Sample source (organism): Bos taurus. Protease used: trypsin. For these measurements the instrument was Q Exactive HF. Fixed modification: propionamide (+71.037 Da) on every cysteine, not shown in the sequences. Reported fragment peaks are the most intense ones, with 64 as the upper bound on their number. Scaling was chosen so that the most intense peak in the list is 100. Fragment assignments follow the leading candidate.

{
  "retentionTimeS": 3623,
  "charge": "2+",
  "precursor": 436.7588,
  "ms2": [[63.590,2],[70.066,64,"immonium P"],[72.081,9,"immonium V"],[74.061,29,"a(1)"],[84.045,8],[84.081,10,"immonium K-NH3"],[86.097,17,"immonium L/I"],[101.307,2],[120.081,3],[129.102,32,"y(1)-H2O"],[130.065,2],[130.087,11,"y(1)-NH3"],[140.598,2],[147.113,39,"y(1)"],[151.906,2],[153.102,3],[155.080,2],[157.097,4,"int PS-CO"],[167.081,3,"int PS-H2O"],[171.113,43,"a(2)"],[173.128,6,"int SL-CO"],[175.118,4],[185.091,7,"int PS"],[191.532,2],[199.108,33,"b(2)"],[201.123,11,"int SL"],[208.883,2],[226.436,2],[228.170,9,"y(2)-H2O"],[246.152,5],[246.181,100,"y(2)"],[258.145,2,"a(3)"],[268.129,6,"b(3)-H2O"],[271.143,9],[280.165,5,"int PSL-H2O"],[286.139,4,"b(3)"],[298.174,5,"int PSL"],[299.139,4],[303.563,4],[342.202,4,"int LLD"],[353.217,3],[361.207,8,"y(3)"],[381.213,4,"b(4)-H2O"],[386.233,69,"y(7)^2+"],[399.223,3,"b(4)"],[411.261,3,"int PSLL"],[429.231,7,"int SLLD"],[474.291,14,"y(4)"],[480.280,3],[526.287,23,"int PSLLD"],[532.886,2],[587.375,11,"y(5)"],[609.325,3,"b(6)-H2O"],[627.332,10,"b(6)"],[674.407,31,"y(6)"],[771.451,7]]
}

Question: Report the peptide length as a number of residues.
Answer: 8 amino acid residues.

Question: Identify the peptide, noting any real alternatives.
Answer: {"TPSLLDVK": 0.99}

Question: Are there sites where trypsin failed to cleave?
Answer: Missed sites: 0.

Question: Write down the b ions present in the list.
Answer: b2, b3, b4 and b6.

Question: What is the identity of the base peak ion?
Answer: m/z 246.181 corresponds to y(2), i.e. the last 2 residues (VK), charge 1+.